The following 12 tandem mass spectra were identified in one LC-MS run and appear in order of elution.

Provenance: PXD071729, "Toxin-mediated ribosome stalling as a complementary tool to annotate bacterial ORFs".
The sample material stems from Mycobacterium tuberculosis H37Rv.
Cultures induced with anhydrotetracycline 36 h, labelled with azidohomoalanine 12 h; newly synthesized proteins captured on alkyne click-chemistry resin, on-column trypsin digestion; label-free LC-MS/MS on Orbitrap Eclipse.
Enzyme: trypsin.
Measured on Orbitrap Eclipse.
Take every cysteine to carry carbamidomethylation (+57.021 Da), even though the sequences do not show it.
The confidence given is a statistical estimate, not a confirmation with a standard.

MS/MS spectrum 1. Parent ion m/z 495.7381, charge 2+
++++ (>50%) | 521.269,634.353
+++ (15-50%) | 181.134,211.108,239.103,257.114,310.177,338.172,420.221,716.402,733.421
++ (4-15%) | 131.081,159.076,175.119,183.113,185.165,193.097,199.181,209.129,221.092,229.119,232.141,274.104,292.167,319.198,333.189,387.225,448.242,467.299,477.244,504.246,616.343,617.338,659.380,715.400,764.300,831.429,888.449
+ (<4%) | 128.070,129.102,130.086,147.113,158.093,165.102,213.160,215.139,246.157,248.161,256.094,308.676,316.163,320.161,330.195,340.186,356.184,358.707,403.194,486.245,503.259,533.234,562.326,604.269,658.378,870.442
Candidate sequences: {"LLCAEGDGR": 0.90}
Precursor mass error: +1.6 ppm
Observed mass: 989.462 Da
Assigned peaks:
y1	175.119
y2	232.141
y5	533.234
y6	604.269
y7	764.300
y1-NH3	158.093
a2	199.181

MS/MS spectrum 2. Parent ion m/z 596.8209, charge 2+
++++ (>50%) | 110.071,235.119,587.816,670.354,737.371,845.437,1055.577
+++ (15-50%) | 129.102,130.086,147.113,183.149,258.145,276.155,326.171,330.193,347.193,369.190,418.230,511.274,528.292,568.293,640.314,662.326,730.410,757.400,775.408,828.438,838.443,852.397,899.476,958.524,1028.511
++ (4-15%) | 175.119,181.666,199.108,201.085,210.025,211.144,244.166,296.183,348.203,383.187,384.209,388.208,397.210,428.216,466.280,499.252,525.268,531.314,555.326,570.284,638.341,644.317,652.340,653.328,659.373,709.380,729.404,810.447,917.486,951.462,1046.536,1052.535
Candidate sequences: {"HPIDAGALAAEK": 0.99}
Precursor mass error: +2.1 ppm
Observed mass: 1191.627 Da
Assigned peaks:
y1	147.113
y2	276.155
y3	347.193
y4	418.230
y5	531.314
y7	659.373
y7(2+)	330.193
y8	730.410
y9	845.437
y10	958.524
y11	1055.577
y11(2+)	528.292
b2	235.119
b3	348.203
b7	662.326
b8	775.408
b8(2+)	388.208
b10	917.486
b11	1046.536
y1-H2O	129.102
y1-NH3	130.086
y2-H2O	258.145
b7-H2O	644.317
b8-H2O	757.400
b9-H2O	828.438
b10-H2O	899.476
b11-H2O	1028.511
precursor-H2O(2+)	587.816
internal PI-CO	183.149
internal AE	201.085
internal PI	211.144
internal PID	326.171
internal PIDA	397.210
internal PIDAGA	525.268
immonium H	110.071
Probable second peptide in the scan: RPSTLDPAVDPEGAHAR [z=3] - y1 175.119, y5 511.274, b5 555.326, y6 640.314, b6 670.354, y7 737.371, b8 838.443, y8 852.397, y9 951.462, b10 1052.535

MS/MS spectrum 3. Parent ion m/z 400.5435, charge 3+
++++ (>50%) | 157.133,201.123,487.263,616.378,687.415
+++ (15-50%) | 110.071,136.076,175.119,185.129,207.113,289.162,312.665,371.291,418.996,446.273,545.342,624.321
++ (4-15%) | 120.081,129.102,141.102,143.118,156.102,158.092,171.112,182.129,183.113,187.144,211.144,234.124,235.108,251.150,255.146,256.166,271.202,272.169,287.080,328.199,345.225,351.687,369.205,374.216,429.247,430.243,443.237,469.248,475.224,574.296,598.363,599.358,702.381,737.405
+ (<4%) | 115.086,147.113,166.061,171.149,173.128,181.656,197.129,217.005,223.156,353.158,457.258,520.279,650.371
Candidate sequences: {"DIAYLHGGTPR": 0.99}
Precursor mass error: -0.7 ppm
Observed mass: 1198.609 Da
Assigned peaks:
y1	175.119
y2	272.169
y4	430.243
y5	487.263
y6	624.321
y6(2+)	312.665
y7	737.405
y7(2+)	369.205
y1-NH3	158.092
y2-NH3	255.146
y4-NH3(2+)	207.113
y5-H2O	469.248
a2	201.123
internal HGGT	353.158
immonium H	110.071
immonium Y	136.076
Probable second peptide in the scan: LAAVTGLR [z=2] - b2 185.129, b3 256.166, y3 345.225, y4 446.273, y5 545.342, y6 616.378, y7 687.415

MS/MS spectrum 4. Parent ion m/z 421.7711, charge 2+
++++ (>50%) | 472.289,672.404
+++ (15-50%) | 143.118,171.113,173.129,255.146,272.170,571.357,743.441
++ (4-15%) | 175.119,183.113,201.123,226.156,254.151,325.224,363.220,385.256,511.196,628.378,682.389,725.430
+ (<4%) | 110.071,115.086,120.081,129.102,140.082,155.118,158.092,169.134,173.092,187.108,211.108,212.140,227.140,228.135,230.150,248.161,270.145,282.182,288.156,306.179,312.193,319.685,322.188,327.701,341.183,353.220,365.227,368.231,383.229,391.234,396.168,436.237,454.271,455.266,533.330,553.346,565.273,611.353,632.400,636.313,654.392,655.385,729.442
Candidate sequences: {"IPVVSVTK": 0.90}
Precursor mass error: +0.4 ppm
Observed mass: 841.528 Da
Assigned peaks:
y2	248.161
y5	533.330
y6	632.400
y7(2+)	365.227
y1-H2O	129.102
y2-H2O	230.150
Probable second peptide in the scan: VATVSLPR [z=2] - b2 171.113, y1 175.119, y2 272.170, y3 385.256, y4 472.289, y5 571.357, y6 672.404, y7 743.441

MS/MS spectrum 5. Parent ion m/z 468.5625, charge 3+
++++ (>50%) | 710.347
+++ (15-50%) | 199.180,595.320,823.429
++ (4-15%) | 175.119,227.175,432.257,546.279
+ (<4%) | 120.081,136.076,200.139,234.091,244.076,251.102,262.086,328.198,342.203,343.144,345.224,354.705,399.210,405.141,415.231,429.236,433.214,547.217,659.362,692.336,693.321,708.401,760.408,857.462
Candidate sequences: {"CTVADPTLFSHR": 0.90}
Precursor mass error: -0.5 ppm
Observed mass: 1402.666 Da
Assigned peaks:
y1	175.119
y3	399.210
y4	546.279
y5	659.362
y6	760.408
y7	857.462
y7(2+)	429.236
b2	262.086
b5	547.217
b2-H2O	244.076
b3-H2O	343.144
a2	234.091
immonium F	120.081
Probable second peptide in the scan: LIDYSGLR [z=2] - b2 227.175, b3 342.203, y3 345.224, y4 432.257, y5 595.320, y6 710.347, y7 823.429

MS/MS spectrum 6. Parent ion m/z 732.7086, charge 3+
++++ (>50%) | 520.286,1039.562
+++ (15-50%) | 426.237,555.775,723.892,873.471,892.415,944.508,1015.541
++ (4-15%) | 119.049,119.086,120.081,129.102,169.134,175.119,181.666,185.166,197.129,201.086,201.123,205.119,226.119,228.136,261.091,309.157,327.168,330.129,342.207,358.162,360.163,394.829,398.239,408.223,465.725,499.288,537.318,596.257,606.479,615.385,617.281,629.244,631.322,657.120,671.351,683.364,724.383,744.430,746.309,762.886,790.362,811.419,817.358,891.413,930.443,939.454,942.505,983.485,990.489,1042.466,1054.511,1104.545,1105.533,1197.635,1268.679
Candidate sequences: {"IVHAM[+15.9949]ATAAGNGAAAEEVDLLR": 0.90}
Precursor mass error: +1.6 ppm
Observed mass: 2195.104 Da
Assigned peaks:
y1	175.119
y5	615.385
y6	744.430
y7	873.471
y8	944.508
y9	1015.541
b8	811.419
b12(2+)	555.775
y4-NH3	499.288
y20-H2O(2+)	983.485
a2	185.166
internal AEE	330.129
internal EEV	358.162
Probable second peptide in the scan: VPAGTPPITPEMVR [z=2] - b2 197.129, b5 426.237, y5 631.322, y8 942.505, y9 1039.562, y11 1197.635, y12 1268.679

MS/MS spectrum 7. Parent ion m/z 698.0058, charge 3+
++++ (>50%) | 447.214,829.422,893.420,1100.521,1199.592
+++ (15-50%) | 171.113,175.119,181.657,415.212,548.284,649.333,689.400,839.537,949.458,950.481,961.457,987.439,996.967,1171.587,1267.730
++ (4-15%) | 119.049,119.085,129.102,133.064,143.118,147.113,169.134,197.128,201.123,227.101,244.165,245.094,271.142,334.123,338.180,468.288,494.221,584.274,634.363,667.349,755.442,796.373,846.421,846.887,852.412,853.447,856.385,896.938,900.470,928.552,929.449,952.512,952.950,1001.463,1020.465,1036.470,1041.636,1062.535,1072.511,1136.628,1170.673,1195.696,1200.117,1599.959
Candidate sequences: {"VAETGDREELVPM[+15.9949]TPFER": 0.99}
Precursor mass error: +0.6 ppm
Observed mass: 2090.996 Da
Assigned peaks:
y1	175.119
y4	548.284
y5	649.333
y6	796.373
y7	893.420
y7(2+)	447.214
y14(2+)	846.421
y15(2+)	896.938
y16(2+)	961.457
y17(2+)	996.967
b2	171.113
b9	987.439
b9(2+)	494.221
b10	1100.521
b11	1199.592
y7-CH4SO	829.422
y7-CH4SO(2+)	415.212
y16-CH4SO(2+)	929.449
y16-NH3(2+)	952.950
a2	143.118
internal VP-CO	169.134
internal VP	197.128
internal PM[+15.9949]	245.094
Probable second peptide in the scan: KPEIAEANVLALK [z=2] - y1 147.113, b8 853.447, y9 928.552, b9 952.512, y10 1041.636, b11 1136.628, y11 1170.673, y12 1267.730

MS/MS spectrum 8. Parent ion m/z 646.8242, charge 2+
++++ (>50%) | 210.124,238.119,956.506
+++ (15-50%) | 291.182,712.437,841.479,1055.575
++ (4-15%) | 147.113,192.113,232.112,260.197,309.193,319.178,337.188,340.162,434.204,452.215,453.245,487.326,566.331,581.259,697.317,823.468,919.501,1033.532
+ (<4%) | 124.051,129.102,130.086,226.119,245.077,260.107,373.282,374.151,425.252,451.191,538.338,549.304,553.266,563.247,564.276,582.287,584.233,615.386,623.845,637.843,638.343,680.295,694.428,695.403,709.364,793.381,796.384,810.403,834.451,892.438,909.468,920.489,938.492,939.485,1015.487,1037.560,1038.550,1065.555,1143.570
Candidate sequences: {"CVNPLSTAFQR": 0.90}
Precursor mass error: -0.4 ppm
Observed mass: 1291.634 Da
Assigned peaks:
y6	709.364
y8	919.501
b2	260.107
b3	374.151
a2	232.112

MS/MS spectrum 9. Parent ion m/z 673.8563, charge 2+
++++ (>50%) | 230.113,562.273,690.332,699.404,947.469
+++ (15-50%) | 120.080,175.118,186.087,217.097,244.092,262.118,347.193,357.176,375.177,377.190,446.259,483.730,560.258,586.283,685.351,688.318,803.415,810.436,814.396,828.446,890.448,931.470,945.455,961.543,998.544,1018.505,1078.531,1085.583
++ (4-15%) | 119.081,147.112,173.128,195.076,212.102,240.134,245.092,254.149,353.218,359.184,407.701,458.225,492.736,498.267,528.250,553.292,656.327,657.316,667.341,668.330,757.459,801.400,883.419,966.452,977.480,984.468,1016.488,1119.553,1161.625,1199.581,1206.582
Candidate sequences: {"GQEAGFTLSAPLR": 0.90}
Precursor mass error: -0.7 ppm
Observed mass: 1345.698 Da
Assigned peaks:
y1	175.118
y7	757.459
y9	961.543
y11	1161.625
b2	186.087
immonium F	120.080
Probable second peptide in the scan: VNANIGNSAVTSSIAEEVDK [z=3] - y1 147.112, y6 690.332, y7 803.415, y8 890.448, y9 977.480, y10 1078.531

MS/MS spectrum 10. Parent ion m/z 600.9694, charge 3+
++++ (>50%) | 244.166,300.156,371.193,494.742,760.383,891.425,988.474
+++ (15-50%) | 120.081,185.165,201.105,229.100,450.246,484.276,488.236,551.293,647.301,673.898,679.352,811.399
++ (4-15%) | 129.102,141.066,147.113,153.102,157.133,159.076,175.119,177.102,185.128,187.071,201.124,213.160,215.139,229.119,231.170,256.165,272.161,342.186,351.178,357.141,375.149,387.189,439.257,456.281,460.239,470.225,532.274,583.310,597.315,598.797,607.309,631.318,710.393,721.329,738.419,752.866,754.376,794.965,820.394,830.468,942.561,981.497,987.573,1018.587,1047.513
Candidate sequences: {"ADNSPHVVAVGFTFDPK": 0.98}
Precursor mass error: +1.2 ppm
Observed mass: 1799.886 Da
Assigned peaks:
y1	147.113
y2	244.166
y5	607.309
y6	754.376
y7	811.399
y9	981.497
b2	187.071
b7	721.329
b8	820.394
b9	891.425
b11	1047.513
y1-H2O	129.102
y10-NH3(2+)	532.274
a2	159.076
immonium F	120.081

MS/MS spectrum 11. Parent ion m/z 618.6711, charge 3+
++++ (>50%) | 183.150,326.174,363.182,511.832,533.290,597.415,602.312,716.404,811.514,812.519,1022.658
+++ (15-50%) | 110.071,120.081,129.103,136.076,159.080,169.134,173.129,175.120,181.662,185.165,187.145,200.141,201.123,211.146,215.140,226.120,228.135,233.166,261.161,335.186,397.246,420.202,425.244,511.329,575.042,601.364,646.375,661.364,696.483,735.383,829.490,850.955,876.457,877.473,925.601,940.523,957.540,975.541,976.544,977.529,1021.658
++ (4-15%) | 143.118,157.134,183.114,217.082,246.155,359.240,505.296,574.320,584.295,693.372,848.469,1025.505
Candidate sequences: {"QTVIAGPTEQIDELIAR": 0.90}
Precursor mass error: +1.1 ppm
Observed mass: 1852.991 Da
Assigned peaks:
y1	175.120
y2	246.155
y3	359.240
y5	601.364
y6	716.404
y7	829.490
y8	957.540
y8-NH3	940.523
b4-NH3	425.244

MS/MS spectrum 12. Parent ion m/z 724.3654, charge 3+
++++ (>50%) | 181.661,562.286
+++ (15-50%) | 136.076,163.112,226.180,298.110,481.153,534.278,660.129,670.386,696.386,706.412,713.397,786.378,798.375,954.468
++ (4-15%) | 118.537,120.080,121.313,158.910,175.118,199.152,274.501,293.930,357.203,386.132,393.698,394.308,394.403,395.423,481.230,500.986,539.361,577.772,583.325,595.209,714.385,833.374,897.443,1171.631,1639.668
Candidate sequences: {"AAGAAM[+15.9949]ATTALASLGVFEEAFR": 0.90}
Precursor mass error: +0.7 ppm
Observed mass: 2170.074 Da
Assigned peaks:
y1	175.118
y6	798.375
y7	897.443
y8	954.468
y9(2+)	534.278
b10	833.374
immonium F	120.080